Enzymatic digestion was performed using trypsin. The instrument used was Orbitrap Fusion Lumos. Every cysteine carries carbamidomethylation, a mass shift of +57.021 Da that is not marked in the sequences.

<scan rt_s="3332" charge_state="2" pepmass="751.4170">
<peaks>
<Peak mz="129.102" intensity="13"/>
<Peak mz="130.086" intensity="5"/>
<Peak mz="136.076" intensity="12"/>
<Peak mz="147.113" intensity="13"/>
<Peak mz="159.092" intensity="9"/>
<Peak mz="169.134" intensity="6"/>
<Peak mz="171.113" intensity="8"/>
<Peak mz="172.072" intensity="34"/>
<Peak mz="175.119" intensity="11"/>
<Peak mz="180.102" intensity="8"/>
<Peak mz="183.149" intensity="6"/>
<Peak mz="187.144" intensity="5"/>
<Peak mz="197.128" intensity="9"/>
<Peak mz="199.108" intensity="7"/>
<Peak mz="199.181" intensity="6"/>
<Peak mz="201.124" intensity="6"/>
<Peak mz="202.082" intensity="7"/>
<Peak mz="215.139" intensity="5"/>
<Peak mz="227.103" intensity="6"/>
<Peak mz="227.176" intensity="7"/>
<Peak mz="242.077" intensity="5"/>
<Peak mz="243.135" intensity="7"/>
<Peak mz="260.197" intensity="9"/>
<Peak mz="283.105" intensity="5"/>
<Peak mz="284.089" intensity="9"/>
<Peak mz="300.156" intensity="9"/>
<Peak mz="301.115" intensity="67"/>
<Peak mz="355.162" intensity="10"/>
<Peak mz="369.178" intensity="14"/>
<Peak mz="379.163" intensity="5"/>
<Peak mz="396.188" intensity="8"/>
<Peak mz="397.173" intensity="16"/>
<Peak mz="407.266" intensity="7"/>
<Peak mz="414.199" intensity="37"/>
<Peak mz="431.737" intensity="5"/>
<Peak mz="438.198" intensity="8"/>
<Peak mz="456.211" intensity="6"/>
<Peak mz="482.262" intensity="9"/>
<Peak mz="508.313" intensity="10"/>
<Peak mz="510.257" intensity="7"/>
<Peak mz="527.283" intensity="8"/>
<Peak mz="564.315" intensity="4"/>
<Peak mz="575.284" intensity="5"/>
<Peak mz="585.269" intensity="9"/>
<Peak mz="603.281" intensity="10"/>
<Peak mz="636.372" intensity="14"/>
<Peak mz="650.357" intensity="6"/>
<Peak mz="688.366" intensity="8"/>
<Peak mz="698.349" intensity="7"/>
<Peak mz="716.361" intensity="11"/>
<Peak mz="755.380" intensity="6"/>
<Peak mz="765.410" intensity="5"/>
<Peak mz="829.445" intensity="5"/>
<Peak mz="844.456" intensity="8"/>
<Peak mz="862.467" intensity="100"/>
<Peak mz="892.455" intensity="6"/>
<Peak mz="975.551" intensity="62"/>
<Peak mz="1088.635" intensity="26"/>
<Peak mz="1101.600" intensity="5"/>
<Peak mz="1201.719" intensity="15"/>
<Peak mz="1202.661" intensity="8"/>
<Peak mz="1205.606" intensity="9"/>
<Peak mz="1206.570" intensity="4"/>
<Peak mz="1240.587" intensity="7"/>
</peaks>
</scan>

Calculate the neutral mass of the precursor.
The neutral mass is 1500.819 Da, from (m/z − 1.00728) × 2.

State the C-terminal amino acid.
K = lysine.

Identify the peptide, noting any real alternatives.
1. NGELILPEGATFLK (99%)

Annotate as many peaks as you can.
y8 862.467, b3 301.115, y9 975.551, b4 414.199, b2 172.072, y10 1088.635, b4-NH3 397.173, y11 1201.719, y6 636.372, y1-H2O 129.102, y1 147.113, internal-PEGA 355.162, y4 508.313, internal-PEGATF 603.281, internal-GEL 300.156, b3-NH3 284.089, y2 260.197, b4-H2O 396.188, b5 527.283, y8-H2O 844.456, internal-LI 227.176, b5-NH3 510.257, internal-PE-CO 199.108, internal-EL 243.135, y3 407.266, internal-PE 227.103, internal-LI-CO 199.181, internal-PEGAT 456.211, y8(2+) 431.737, y1-NH3 130.086, y7 765.410, b3-H2O 283.105, internal-EL-CO 215.139

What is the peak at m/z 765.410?
m/z 765.410 is assigned as y7, that is, the last 7 residues (EGATFLK), charge 1+.

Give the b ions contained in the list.
b2, b3, b4 and b5.